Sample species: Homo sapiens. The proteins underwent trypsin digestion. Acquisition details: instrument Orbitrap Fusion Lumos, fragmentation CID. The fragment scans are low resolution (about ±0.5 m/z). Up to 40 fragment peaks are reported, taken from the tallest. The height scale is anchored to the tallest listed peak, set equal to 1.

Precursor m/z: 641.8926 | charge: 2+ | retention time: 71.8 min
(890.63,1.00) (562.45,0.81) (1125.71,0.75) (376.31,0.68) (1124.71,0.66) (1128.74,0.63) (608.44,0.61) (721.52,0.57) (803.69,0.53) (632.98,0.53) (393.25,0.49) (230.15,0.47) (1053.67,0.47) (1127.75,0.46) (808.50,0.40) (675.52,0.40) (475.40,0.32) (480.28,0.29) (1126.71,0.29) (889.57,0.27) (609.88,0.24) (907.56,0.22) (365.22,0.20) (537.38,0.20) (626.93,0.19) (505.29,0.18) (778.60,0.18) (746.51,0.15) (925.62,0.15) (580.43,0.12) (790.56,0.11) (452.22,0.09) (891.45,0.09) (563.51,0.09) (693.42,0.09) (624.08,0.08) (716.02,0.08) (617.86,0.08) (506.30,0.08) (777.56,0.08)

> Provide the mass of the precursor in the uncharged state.
First m/z − 1.00728, then × 2: 1281.771 Da.

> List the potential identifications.
[+229.1629]-YSGALSVK[+229.1629] [0.99]

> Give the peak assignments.
a1 at 365.22, y1 at 376.31, b1 at 393.25, a2 at 452.22, y2 at 475.40, b2 at 480.28, b3 at 537.38, y3 at 562.45, y3 13C at 563.51, a4 at 580.43, b4 at 608.44, precursor-H2O^2 at 632.98, y4 at 675.52, a5 at 693.42, b5 at 721.52, y5 at 746.51, b6-H2O at 790.56, y6 at 803.69, b6 at 808.50, b7-H2O at 889.57, y7 at 890.63, y7 13C at 891.45, b7 at 907.56

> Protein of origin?
Ubinuclein-1 (UBN1, Q9NPG3), residues 239 to 246.